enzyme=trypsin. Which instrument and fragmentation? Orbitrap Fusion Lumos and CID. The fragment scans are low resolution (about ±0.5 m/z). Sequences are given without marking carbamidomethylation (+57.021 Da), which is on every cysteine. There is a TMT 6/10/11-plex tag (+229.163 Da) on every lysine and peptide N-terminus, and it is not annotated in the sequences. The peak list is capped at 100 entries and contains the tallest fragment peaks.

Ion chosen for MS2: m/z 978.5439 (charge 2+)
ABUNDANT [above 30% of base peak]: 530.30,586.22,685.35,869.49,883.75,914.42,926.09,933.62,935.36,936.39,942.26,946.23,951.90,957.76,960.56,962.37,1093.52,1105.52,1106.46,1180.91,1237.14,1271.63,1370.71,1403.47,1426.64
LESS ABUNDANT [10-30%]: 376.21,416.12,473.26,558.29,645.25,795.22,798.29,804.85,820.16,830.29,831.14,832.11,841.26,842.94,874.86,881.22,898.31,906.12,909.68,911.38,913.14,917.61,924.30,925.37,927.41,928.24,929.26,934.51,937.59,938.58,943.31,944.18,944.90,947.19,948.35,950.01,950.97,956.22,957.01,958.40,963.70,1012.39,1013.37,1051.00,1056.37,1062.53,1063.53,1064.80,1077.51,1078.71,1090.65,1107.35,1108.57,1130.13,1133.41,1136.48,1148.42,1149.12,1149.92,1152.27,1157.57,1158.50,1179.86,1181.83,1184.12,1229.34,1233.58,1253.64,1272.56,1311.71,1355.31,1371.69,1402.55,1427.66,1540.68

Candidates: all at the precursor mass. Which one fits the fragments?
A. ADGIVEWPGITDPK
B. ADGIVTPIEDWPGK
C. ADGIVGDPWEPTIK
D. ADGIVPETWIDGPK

Choice D (ADGIVPETWIDGPK).

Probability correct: 99%
Interpreted peaks: 376.21 is y(1), 416.12 is b(2), 473.26 is b(3) or y(2), 530.30 is y(3), 558.29 is a(4), 586.22 is b(4), 645.25 is y(4), 685.35 is b(5), 911.38 is b(7), 1157.57 is y(8)-NH3, 1253.64 is y(9)-H2O, 1271.63 is y(9), 1272.56 is y(9) isotope, 1311.71 is b(10), 1370.71 is y(10), 1371.69 is y(10) isotope, 1426.64 is b(11), 1427.66 is b(11) isotope, 1540.68 is y(12)